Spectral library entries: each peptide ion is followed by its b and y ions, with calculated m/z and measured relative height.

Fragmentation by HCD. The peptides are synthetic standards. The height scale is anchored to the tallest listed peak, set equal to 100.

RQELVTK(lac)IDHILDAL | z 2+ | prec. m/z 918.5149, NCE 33
132.102 : 1 = y1+ / 203.139 : 1 = y2+ / 285.167 : 2 = b2+ / 318.166 : 1 = y3+ / 414.210 : 5 = b3+ / 431.250 : 1 = y4+
455.256 : 6 = y8++ / 464.267 : 2 = b7++ / 520.809 : 1 = b8++ / 527.294 : 4 = b4+ / 578.322 : 2 = b9++ / 626.362 : 14 = b5+
646.852 : 100 = b10++ / 681.393 : 6 = y6+ / 703.394 : 28 = b11++ / 727.410 : 7 = b6+ / 759.936 : 11 = b12++ / 796.420 : 2 = y7+
817.449 : 46 = b13++ / 852.968 : 8 = b14++ / 909.504 : 4 = y8+ / 927.526 : 17 = b7+ / 1040.610 : 19 = b8+ / 1109.620 : 1 = y9+
1155.637 : 83 = b9+ / 1210.668 : 1 = y10+ / 1292.696 : 10 = b10+ / 1405.780 : 2 = b11+

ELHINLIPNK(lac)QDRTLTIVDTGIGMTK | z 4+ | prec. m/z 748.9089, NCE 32
147.113 : 29 = y1+ / 243.134 : 23 = b2+ / 247.142 : 11 = b4++ / 248.160 : 21 = y2+ / 304.164 : 3 = b5++ / 360.706 : 11 = b6++
379.201 : 6 = y3+ / 380.193 : 40 = b3+ / 436.222 : 36 = y4+ / 493.277 : 7 = b4+ / 568.305 : 24 = y11++ / 606.328 : 43 = y6+
607.320 : 32 = b5+ / 688.365 : 61 = y18+++ / 707.376 : 38 = y7+ / 720.404 : 100 = b6+ / 796.436 : 16 = b20+++ / 815.443 : 18 = b21+++
822.403 : 78 = y8+ / 833.488 : 50 = b7+ / 921.471 : 29 = y9+ / 949.508 : 39 = b25+++ / 980.037 : 9 = b16++ / 1032.044 : 30 = y18++
1034.555 : 11 = y10+ / 1036.579 : 31 = b17++ / 1080.570 : 47 = y19++ / 1135.603 : 23 = y11+ / 1244.700 : 2 = b10+

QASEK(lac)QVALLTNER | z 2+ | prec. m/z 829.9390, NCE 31
175.119 : 32 = y1+ / 200.103 : 14 = b2+ / 287.135 : 4 = b3+ / 304.162 : 4 = y2+ / 416.178 : 12 = b4+ / 418.204 : 14 = y3+
458.267 : 1 = y8++ / 514.275 : 2 = b9++ / 519.252 : 36 = y4+ / 616.294 : 12 = b5+ / 622.354 : 4 = y10++ / 632.336 : 29 = y5+
678.362 : 1 = b12++ / 730.391 : 1 = y12++ / 744.352 : 4 = b6+ / 745.420 : 39 = y6+ / 816.457 : 100 = y7+ / 843.421 : 1 = b7+
915.526 : 47 = y8+ / 1027.542 : 12 = b9+ / 1043.584 : 36 = y9+ / 1140.626 : 1 = b10+ / 1241.674 : 1 = b11+ / 1243.700 : 9 = y10+
1372.743 : 6 = y11+ / 1459.775 : 9 = y12+ / 1530.812 : 2 = y13+

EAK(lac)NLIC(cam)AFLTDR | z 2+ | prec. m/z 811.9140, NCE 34
175.119 : 100 = y1+ / 201.087 : 6 = b2+ / 290.146 : 13 = y2+ / 391.194 : 48 = y3+ / 401.203 : 64 = b3+ / 441.711 : 8 = y7++
504.278 : 39 = y4+ / 611.816 : 10 = y10++ / 628.330 : 24 = b5+ / 651.346 : 44 = y5+ / 722.383 : 62 = y6+ / 1448.709 : 9 = b12+

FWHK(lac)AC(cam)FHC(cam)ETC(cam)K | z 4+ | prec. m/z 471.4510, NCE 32
147.113 : 100 = y1+ / 204.599 : 5 = y3++ / 236.111 : 30 = b3++ / 334.155 : 13 = b2+ / 336.169 : 26 = b4++ / 371.687 : 15 = b5++
451.703 : 1 = b6++ / 517.216 : 12 = y11+++ / 526.220 : 7 = b11+++ / 537.234 : 10 = y4+ / 579.243 : 3 = y12+++ / 671.330 : 11 = b4+
902.398 : 1 = b6+